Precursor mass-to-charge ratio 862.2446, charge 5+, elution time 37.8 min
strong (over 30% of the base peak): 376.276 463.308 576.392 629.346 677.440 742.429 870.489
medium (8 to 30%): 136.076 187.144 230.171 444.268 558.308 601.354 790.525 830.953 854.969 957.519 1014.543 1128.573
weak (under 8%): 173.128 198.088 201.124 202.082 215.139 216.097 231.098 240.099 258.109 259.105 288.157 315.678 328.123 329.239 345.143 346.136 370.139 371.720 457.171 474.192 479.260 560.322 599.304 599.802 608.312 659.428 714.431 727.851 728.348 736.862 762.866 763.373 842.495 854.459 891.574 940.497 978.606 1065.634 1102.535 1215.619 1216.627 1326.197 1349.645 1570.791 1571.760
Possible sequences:
#1 (+229.16)-VDNALQSGNSQESVTEQDSK(+229.16)DSTYSLSSTLTLSK(+229.16) (prob. 99%)
Chemical formula: C172[13C]12H303N44[15N]3O70 | Precursor error: -1.0 ppm | Bond coverage: 17 of 33 | Measured neutral mass: 4306.187 Da | Order not fixed by the main ion series: N9-S10, Q11-L26
Peak identities: y1+ = 376.276, y2+ = 463.308, y3+ = 576.392, y4+ = 677.440, y5+ = 790.525, y6+ = 891.574, y7+ = 978.606, y8+ = 1065.634, b1+ = 329.239, b2+ = 444.268, b3+ = 558.308, b4+ = 629.346, b5+ = 742.429, b6+ = 870.489, b7+ = 957.519, b8+ = 1014.543, b10+ = 1215.619, y4-H2O+ = 659.428, b7-NH3+ = 940.497, a4+ = 601.354, a5+ = 714.431, a6+ = 842.495, internal VT-CO = 173.128, internal TL-CO = 187.144, internal QS-H2O = 198.088, internal VT = 201.124, internal NS = 202.082, internal TL = 215.139, internal QS = 216.097, internal TE = 231.098, internal QE-H2O = 240.099, internal QE = 258.109, internal SGN = 259.105, internal SVT = 288.157, internal SQE = 345.143, internal SGNS = 346.136, internal DSK(+229.16) = 560.322, immonium Y = 136.076, tag ion = 230.171, b10+ M+1 = 1216.627

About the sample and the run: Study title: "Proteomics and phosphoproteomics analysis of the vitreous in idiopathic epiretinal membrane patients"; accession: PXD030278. The sample under study is from Homo sapiens. Recorded for this sample: material: vitreous humor. Proteolytic enzyme: trypsin. Data were collected with HCD fragmentation on Orbitrap Exploris 480.